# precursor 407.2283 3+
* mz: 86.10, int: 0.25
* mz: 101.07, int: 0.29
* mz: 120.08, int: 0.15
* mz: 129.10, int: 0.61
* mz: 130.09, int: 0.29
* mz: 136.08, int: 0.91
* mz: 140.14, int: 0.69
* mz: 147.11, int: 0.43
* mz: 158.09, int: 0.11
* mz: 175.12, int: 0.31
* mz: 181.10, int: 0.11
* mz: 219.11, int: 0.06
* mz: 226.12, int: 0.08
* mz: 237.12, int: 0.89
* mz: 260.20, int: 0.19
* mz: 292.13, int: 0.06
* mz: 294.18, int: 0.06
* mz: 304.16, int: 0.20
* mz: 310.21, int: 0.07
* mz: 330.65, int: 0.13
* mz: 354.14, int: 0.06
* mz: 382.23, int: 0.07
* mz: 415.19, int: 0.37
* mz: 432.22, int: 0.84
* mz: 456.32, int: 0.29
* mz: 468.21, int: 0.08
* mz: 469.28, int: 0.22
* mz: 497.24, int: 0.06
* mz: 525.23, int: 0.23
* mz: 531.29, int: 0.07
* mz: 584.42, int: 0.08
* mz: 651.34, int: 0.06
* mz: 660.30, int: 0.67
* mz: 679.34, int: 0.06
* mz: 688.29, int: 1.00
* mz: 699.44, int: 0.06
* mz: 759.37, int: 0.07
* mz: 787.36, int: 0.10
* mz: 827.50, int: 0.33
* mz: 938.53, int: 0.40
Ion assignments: 147.11: y1 +K, 260.20: y2 +L, 456.32: y4 +PV, 584.42: y5 +K, 699.44: y6 +D, 827.50: y8 +GA, 129.10: y1-H2O, 130.09: y1-NH3, 938.53: y9-NH3, 469.28: y9-H2O^2+, 237.12: a2, 310.21: internal-PVL, 86.10: immonium L/I, 101.07: immonium Q, 136.08: immonium Y
Possible sequences:
1) TYQGADKPVLK, probability 99%
Monoisotopic mass: 1218.6608 Da
Intensity explained: 48%
Bonds covered: 6 of 10
Neutral mass: 1218.663 Da
Order not fixed by the main ion series: T1-Q3, G4-A5, P8-V9

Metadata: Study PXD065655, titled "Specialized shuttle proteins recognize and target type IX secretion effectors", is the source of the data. The biological source of the sample is Flavobacterium johnsoniae. The sample: strain: CJ1827 (streptomycin-resistant derivative of ATCC 17061); material: cell lysate; medium: Casitone Yeast Extract (CYE); extract: anti-GFP co-immunoprecipitation after DSSO cross-linking. The digest was prepared with trypsin. Source instrument: Q Exactive Plus. Fragment m/z values are singly charged equivalents where a charge could be assigned, and as recorded otherwise.